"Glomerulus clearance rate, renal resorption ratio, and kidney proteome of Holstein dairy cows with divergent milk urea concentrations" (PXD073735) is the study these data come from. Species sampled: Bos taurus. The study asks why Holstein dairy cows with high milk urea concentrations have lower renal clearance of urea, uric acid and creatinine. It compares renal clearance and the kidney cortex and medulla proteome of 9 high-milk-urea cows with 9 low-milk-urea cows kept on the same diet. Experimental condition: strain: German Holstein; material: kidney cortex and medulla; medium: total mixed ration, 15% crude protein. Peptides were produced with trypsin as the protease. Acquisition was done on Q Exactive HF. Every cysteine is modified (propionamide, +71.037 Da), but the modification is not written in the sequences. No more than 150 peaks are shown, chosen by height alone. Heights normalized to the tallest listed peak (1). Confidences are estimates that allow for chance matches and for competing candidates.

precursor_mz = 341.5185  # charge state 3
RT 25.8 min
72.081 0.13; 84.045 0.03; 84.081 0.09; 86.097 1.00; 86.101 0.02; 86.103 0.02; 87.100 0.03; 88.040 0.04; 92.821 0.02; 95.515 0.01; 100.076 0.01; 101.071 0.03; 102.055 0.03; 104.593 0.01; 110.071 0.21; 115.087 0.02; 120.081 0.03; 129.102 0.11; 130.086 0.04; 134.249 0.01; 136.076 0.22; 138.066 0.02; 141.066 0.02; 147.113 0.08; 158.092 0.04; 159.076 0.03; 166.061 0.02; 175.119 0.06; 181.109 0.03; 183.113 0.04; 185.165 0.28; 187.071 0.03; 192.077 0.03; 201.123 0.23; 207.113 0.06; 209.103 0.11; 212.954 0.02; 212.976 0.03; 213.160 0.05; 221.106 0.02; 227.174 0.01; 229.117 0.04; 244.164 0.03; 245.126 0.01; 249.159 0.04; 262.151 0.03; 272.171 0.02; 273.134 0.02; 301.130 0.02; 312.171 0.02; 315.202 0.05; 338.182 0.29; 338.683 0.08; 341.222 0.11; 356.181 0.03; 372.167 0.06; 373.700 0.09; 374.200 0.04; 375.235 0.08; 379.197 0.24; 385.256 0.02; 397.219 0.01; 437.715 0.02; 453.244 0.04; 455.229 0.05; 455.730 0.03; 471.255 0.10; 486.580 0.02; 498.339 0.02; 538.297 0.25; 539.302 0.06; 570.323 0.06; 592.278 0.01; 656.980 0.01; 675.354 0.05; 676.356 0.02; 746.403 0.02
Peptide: LYAHYLSR
P(correct): 0.99
Calculated mass: 1021.5345 Da
Error: -0.8 ppm
Matched intensity: 59%
Backbone bonds with an ion: 7 of 7
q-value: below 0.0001
Protein match: Dipeptidyl peptidase 3 (DPP3, A0AAA9T7D8)
Residues: 52-59
Protein's organism: Bos taurus
Precursor neutral mass: 1021.534 Da
Order not shown by the fragments: none
Marked peaks: 86.097 is immonium L/I, 87.100 is immonium L/I M+1, 110.071 is immonium H, 136.076 is immonium Y, 158.092 is y1-NH3, 175.119 is y1, 181.109 is internal AH-CO, 183.113 is internal LS-H2O, 201.123 is internal LS, 209.103 is internal AH, 245.126 is y2-NH3, 249.159 is a2, 262.151 is y2, 273.134 is internal HY-CO, 301.130 is internal HY, 338.182 is y5++, 338.683 is y5++ M+1, 372.167 is internal YAH, 373.700 is y6++, 374.200 is y6++ M+1, 375.235 is y3, 455.229 is y7++, 455.730 is y7++ M+1, 538.297 is y4, 539.302 is y4 M+1, 675.354 is y5, 676.356 is y5 M+1